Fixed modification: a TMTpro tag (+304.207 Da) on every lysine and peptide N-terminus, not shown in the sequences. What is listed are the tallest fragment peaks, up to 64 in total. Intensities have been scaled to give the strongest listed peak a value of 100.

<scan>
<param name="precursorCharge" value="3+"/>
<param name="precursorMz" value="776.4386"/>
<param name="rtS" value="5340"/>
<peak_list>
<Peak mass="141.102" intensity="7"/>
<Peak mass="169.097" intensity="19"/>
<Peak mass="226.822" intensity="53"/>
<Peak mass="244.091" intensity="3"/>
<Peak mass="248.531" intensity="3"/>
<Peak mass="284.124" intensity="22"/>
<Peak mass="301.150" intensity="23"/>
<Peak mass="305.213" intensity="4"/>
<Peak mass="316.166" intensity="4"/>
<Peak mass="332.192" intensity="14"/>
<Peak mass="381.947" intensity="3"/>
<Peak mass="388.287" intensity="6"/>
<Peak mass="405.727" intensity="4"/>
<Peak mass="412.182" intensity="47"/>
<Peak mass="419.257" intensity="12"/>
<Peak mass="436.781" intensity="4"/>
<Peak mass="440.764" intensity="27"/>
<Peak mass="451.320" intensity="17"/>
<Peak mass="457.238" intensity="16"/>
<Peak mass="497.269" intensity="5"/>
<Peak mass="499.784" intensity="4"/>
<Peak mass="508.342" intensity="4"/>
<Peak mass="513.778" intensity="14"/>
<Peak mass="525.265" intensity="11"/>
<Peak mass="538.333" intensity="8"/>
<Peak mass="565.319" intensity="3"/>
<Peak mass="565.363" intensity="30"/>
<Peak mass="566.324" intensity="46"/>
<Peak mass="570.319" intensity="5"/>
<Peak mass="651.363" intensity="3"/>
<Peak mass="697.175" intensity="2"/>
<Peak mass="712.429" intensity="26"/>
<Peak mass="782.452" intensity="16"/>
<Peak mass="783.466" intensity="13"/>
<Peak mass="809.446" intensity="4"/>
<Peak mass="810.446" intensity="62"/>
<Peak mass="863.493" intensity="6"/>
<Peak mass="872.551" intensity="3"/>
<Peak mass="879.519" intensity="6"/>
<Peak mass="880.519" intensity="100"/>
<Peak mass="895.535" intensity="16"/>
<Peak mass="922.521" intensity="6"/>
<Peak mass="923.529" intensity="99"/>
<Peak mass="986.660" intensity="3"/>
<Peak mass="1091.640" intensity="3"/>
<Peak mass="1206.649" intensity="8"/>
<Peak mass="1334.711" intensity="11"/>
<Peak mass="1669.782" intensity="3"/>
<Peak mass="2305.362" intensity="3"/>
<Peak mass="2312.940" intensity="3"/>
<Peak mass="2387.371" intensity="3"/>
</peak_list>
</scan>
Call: NFPFLPADQIPAFNK 0.99
Chemical formula: C99[13C]14H169N21[15N]4O27; Theoretical neutral mass: 2326.2971 Da; Explained intensity: 75%; Cleavages seen: 11 of 14; Measured neutral mass: 2326.294 Da; Residues the ladder does not order: P3-F4, P6-D8
Fragment assignments:
ion	m/z
int(PA-CO)	141.10
int(PA)	169.10
int(DQ)	244.09
int(PAD)	284.12
tag ion	305.21
int(PAF)	316.17
int(PADQ)	412.18
b1	419.26
y5++	440.76
y1	451.32
int(PADQI)	525.27
a2	538.33
y2	565.36
b2	566.32
y3	712.43
a4	782.45
y4	783.47
b4	810.45
y5-NH3	863.49
y5	880.52
a5	895.54
b5	923.53
b8	1206.65
b9	1334.71

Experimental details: The peptides come from proteins digested with trypsin. Note that the instrument was Orbitrap Fusion Lumos.